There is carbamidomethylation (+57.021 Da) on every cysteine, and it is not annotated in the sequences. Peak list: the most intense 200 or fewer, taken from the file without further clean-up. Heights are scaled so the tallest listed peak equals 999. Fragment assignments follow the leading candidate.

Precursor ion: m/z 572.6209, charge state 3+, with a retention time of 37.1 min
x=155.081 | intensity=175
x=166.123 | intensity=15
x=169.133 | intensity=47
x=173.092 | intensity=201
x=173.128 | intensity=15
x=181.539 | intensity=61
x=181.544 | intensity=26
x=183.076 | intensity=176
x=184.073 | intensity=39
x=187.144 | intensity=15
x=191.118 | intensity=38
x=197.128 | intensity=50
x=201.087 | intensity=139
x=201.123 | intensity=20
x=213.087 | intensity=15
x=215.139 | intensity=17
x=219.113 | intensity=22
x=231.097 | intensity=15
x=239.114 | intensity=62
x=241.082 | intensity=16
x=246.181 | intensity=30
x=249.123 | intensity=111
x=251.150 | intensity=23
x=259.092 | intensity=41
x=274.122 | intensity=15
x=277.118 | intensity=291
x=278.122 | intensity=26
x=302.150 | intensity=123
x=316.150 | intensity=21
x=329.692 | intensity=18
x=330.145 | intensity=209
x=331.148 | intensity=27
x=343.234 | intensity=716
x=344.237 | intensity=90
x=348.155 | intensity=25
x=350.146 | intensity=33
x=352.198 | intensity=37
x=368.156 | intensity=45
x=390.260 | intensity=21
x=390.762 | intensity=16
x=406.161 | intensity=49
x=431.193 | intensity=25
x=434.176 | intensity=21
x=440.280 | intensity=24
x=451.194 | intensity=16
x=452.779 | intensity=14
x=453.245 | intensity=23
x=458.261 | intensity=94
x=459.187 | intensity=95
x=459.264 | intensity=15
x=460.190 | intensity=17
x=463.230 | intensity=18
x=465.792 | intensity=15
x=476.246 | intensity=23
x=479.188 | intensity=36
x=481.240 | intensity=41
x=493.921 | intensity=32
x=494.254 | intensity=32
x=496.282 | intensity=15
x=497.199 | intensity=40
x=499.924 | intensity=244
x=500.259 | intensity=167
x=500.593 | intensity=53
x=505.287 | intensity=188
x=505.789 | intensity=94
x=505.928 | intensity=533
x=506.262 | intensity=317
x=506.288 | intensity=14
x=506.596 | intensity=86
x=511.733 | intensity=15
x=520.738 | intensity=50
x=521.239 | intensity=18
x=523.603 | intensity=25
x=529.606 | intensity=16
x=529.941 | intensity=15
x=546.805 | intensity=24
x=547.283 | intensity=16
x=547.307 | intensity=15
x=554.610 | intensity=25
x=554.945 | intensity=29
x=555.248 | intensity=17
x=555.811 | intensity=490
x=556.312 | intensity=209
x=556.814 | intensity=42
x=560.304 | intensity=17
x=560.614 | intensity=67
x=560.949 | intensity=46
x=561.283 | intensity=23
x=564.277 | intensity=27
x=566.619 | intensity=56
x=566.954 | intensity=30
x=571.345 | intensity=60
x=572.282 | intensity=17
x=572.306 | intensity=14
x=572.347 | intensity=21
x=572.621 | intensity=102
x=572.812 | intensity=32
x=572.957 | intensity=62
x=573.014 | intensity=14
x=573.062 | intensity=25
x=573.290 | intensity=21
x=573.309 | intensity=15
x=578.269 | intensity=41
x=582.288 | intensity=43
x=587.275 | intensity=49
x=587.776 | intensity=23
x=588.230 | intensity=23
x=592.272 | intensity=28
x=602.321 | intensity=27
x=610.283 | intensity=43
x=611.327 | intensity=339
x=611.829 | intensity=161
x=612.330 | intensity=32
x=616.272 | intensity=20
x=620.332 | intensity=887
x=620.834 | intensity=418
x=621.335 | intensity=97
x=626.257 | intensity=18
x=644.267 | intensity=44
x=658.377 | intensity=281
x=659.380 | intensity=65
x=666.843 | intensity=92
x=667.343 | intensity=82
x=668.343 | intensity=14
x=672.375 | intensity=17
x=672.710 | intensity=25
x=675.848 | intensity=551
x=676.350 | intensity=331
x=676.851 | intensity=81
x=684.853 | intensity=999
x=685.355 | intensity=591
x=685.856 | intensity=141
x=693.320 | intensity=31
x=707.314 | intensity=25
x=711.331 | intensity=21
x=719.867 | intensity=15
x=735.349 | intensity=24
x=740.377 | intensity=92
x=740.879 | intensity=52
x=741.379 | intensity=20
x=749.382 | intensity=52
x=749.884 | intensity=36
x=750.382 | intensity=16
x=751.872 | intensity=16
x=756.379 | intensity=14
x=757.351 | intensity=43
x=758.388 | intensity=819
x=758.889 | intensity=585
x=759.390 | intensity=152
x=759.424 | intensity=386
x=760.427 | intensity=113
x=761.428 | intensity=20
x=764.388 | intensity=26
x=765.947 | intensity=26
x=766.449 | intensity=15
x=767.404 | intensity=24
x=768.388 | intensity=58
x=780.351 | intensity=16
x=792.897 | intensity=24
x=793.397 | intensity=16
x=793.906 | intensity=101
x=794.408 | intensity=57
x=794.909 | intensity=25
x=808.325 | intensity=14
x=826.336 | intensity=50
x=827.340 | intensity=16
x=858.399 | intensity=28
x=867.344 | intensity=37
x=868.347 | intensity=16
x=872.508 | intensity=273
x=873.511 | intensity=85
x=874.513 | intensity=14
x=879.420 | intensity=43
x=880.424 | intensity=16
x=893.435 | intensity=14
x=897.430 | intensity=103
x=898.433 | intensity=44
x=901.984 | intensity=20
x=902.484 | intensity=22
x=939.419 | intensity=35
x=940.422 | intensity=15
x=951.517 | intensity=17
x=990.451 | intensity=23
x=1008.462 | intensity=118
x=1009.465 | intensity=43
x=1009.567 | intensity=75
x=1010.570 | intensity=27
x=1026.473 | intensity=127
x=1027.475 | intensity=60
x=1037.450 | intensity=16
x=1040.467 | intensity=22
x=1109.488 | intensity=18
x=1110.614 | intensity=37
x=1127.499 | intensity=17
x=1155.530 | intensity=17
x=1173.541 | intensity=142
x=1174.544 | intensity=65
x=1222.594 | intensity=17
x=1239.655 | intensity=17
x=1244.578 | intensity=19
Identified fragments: 246.181 is y2+, 343.234 is y3+, 458.261 is y4+, 658.377 is y6+, 329.692 is y6++, 759.424 is y7+, 872.508 is y8+, 1009.567 is y9+, 505.287 is y9++, 1110.614 is y10+, 555.811 is y10++, 1239.655 is y11+, 620.332 is y11++, 684.853 is y12++, 758.388 is y13++, 505.928 is y13+++, 793.906 is y14++, 529.606 is y14+++, 201.087 is b2+, 348.155 is b3+, 496.282 is y9-H2O++, 546.805 is y10-H2O++, 611.327 is y11-H2O++, 675.848 is y12-H2O++, 749.382 is y13-H2O++, 183.076 is b2-H2O+, 330.145 is b3-H2O+, 459.187 is b4-H2O+, 588.230 is b5-H2O+, 826.336 is b7-H2O+, 939.419 is b8-H2O+, 1040.467 is b9-H2O+, 520.738 is b9-H2O++, 1127.499 is b10-H2O+, 173.092 is a2+, 566.619 is precursor-H2O+++, 572.621 is precursor+++, 169.133 is internal-PV-CO, 173.128 is internal-SL-CO, 187.144 is internal-LT-CO, 191.118 is internal-AF-CO, 197.128 is internal-PV, 201.123 is internal-SL, 213.087 is internal-DP, 215.139 is internal-LT, 219.113 is internal-AF, 231.097 is internal-ET, 239.114 is internal-TH, 241.082 is internal-EE-H2O, 249.123 is internal-FE-CO, 251.150 is internal-HL, 259.092 is internal-EE, 277.118 is internal-FE, 316.150 is internal-SLD, 350.146 is internal-ETH-H2O, 352.198 is internal-THL, 368.156 is internal-ETH, 406.161 is internal-FEE, 453.245 is internal-THLT, 481.240 is internal-ETHL, 497.199 is internal-EETH, 278.122 is internal-FE iso1, 331.148 is b3-H2O+ iso1, 344.237 is y3+ iso1, 459.264 is y4+ iso1, 460.190 is b4-H2O+ iso1, 505.789 is y9++ iso1, 506.262 is y13+++ iso1, 506.288 is y9++ iso2, 506.596 is y13+++ iso2, 521.239 is b9-H2O++ iso1, 529.941 is y14+++ iso1, 547.307 is y10-H2O++ iso1, 556.312 is y10++ iso1, 556.814 is y10++ iso2, 566.954 is precursor-H2O+++ iso1, 572.957 is precursor+++ iso1, 573.290 is precursor+++ iso2, 611.829 is y11-H2O++ iso1, 612.330 is y11-H2O++ iso2, 620.834 is y11++ iso1, 621.335 is y11++ iso2, 659.380 is y6+ iso1, 676.350 is y12-H2O++ iso1, 676.851 is y12-H2O++ iso2, 685.355 is y12++ iso1, 685.856 is y12++ iso2, 749.884 is y13-H2O++ iso1, 750.382 is y13-H2O++ iso2, 758.889 is y13++ iso1, 759.390 is y13++ iso2, 760.427 is y7+ iso1, 761.428 is y7+ iso2, 794.408 is y14++ iso1, 794.909 is y14++ iso2, 827.340 is b7-H2O+ iso1, 873.511 is y8+ iso1, 874.513 is y8+ iso2, 940.422 is b8-H2O+ iso1, 1010.570 is y9+ iso1
Best match: EAFEETHLTSLDPVK
Confidence: 99%
Formula: C76H118N18O27 | Theoretical neutral mass: 1714.8414 Da | Mass error: -0.3 ppm | Matched intensity: 78% | Bond coverage: 12 of 14 | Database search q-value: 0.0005 | Protein: Pyridoxine-5'-phosphate oxidase (PNPO, Q9NVS9) | Precursor neutral mass: 1714.841 Da | Order not shown by the fragments: S10-L11, V14-K15
Further peaks fit a co-eluting peptide: YGAAMALGICCAGTGNK/3 at m/z 572.26, with 476.246 is y5+, 547.283 is y6+, 707.314 is y7+, 735.349 is b8+, 867.344 is y8+, 1008.462 is b10+, 1037.450 is y10+

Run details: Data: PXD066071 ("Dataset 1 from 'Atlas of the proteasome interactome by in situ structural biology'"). The sample under study is from Homo sapiens. Digestion of the proteins employed trypsin. Instrument used: Orbitrap Eclipse.